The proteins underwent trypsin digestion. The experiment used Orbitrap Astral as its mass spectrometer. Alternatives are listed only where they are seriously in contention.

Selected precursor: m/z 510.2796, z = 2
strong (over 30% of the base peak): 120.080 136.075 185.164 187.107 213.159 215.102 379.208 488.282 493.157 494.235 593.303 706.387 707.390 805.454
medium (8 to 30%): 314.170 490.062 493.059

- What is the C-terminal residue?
  Arginine (R).

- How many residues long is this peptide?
  9 amino acid residues.

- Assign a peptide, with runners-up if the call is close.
  DVVIVDFGR, probability 99%

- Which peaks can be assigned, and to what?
  - 215.102: b2
- 187.107: a2
- 593.303: y5
- 185.164: VI-28 internal
- 706.387: y6
- 379.208: y3
- 120.080: Imm-F
- 494.235: y4
- 213.159: VI internal
- 805.454: y7
- 314.170: b3

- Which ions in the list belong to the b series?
  b2 and b3.

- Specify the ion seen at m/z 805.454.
  The ion at m/z 805.454 is y7, corresponding to the last 7 residues (VIVDFGR), charge 1+.

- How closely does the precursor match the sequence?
  The calculated m/z is 510.2796, so the error is -0.1 ppm.

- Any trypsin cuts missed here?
  None.